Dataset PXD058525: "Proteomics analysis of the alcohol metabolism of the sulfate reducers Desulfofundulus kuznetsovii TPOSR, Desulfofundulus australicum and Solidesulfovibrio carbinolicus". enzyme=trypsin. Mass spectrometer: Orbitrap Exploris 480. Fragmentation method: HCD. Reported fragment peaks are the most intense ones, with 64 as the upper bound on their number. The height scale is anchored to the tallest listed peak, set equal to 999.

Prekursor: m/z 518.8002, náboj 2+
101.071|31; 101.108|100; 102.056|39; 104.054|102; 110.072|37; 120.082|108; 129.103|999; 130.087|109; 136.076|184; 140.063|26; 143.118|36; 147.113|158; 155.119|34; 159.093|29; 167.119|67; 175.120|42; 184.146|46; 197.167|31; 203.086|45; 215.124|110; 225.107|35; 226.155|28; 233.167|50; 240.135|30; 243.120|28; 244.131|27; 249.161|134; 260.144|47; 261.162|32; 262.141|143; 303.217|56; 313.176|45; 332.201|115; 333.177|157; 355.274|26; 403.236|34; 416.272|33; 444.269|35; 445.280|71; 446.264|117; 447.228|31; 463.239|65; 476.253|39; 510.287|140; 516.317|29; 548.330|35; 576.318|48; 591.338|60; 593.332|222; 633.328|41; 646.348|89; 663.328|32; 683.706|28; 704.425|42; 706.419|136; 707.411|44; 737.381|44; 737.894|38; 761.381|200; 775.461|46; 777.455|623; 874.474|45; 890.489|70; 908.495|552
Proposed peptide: KMAIFLADK
Estimated probability: 99%
Mods: none
Formula: C48H81N11O12S
Precursor error: +6.9 ppm
Intensity explained: 74%
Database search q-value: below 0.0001
From protein: RNA-binding protein KhpB (khpB, A0A4P6HI69)
Residues: 305-313
Stretches of unproven order: none
Peak assignments: a1 (101.11), M immonium (104.05), F immonium (120.08), y1-H2O (129.10), y1-NH3 (130.09), y1 (147.11), internal MA (203.09), y4-NH3²⁺ (215.12), internal IF-CO (233.17), b2-NH3 (243.12), y2-H2O (244.13), b2 (260.14), internal IF (261.16), y2 (262.14), b3-H2O (313.18), internal AIF (332.20), y3 (333.18), a4 (416.27), b4 (444.27), internal AIFL (445.28), y4 (446.26), internal FLAD (447.23), internal MAIF (463.24), p-NH3²⁺ (510.29), y5-NH3 (576.32), b5 (591.34), y5 (593.33), b6 (704.43), y6 (706.42), b7 (775.46), y7 (777.46), b8 (890.49), y8 (908.50)